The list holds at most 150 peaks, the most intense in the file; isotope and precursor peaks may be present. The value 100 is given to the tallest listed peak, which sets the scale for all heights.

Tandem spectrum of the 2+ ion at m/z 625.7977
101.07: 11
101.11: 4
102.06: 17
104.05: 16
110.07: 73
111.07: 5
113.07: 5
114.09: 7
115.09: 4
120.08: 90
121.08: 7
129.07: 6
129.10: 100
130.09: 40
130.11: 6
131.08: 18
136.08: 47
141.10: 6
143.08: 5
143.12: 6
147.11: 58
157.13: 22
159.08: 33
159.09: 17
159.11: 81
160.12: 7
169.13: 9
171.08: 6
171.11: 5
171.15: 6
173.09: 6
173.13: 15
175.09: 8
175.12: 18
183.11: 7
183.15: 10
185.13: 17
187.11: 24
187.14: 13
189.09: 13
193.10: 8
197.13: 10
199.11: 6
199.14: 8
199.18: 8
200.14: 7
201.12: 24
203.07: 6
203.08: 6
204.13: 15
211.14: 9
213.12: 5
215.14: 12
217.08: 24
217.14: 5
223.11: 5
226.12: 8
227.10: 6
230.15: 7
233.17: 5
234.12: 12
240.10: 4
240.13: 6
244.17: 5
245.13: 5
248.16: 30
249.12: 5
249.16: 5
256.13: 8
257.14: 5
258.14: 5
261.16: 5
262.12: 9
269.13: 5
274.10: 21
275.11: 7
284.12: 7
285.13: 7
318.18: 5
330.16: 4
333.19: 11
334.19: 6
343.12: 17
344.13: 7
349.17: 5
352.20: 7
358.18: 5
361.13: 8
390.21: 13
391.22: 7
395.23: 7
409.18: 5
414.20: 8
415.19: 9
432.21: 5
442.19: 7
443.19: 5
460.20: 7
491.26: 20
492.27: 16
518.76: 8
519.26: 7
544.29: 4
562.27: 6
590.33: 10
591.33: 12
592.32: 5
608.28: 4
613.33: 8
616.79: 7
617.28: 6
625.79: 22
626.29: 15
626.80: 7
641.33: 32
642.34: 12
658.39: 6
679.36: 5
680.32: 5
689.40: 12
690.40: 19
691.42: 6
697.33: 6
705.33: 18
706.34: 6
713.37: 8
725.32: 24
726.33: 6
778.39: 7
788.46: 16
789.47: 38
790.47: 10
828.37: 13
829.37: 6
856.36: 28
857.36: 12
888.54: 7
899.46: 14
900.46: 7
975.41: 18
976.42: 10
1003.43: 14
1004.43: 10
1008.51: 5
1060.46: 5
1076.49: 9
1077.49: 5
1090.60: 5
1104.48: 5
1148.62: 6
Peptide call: EREFYMFTK
Reliability: very high
Molecular formula: C58H83N13O16S | Error: +0.6 ppm | Intensity explained: 34% | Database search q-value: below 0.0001 | Order taken from the database: E1-E3
Labelled peaks:
101.11 → Imm-K
102.06 → a1
104.05 → Imm-M
120.08 → Imm-F
121.08 → Imm-F iso1
129.10 → y1-H2O
130.09 → y1-NH3
130.11 → y1-H2O iso1
136.08 → Imm-Y
147.11 → y1
230.15 → y2-H2O
248.16 → y2
249.16 → y2 iso1
269.13 → b2-NH3
395.23 → y3
415.19 → b3
562.27 → b4
616.79 → parent-H2O++
617.28 → parent-NH3++
625.79 → parent++
626.29 → parent++ iso1
626.80 → parent++ iso2
697.33 → a5
725.32 → b5
726.33 → b5 iso1
828.37 → a6
829.37 → a6 iso1
856.36 → b6
857.36 → b6 iso1
1003.43 → b7
1004.43 → b7 iso1
1076.49 → a8
1077.49 → a8 iso1
1104.48 → b8

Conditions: Source species: Drosophila melanogaster. The protease here was trypsin. Note that the data were acquired on Q Exactive with HCD fragmentation.